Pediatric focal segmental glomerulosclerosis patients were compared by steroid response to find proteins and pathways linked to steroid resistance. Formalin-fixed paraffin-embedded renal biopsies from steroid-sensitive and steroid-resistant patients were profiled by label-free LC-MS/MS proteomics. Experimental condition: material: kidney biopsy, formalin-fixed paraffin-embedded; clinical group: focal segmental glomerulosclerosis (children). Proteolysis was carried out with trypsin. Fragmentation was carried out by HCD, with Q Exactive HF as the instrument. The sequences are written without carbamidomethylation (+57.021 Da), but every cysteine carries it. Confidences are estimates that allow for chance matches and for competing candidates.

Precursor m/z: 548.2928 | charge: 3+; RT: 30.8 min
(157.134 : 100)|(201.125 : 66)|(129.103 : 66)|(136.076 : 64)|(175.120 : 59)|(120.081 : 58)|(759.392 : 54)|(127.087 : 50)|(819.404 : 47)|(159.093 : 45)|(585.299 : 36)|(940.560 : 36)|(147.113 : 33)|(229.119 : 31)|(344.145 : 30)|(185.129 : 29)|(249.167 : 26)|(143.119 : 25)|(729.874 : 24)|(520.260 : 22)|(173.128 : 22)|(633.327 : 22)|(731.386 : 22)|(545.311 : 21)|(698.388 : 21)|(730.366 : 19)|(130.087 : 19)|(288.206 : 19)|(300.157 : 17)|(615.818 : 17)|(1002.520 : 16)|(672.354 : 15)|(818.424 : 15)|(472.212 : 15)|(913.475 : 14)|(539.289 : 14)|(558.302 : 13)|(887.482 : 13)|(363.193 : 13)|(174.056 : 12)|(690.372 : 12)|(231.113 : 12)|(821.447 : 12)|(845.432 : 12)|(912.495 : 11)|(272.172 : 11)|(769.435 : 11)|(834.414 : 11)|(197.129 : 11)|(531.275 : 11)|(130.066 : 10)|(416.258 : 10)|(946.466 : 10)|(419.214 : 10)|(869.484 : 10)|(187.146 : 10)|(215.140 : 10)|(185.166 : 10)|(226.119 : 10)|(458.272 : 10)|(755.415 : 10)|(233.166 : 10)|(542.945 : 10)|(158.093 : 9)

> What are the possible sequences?
- ALDIDLDKPLADSEK (prob. 99%)

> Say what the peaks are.
157.13 = a2, 129.10 = y1-H2O, 759.39 = y7, 147.11 = y1, 344.15 = int(DID), 185.13 = b2, 729.87 = y13++, 130.09 = y1-NH3, 300.16 = b3, 615.82 = y11++, 1002.52 = y9, 672.35 = y12++, 558.30 = y10++, 887.48 = y8, 363.19 = y3, 130.07 = y2-NH3++, 869.48 = y8-H2O

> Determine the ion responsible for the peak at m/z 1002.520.
m/z 1002.520, ion y9, the last 9 residues (DKPLADSEK), charge 1+.

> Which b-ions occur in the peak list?
b2 and b3.

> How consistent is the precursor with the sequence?
The m/z should be 548.2893 in theory, so the error is +6.3 ppm.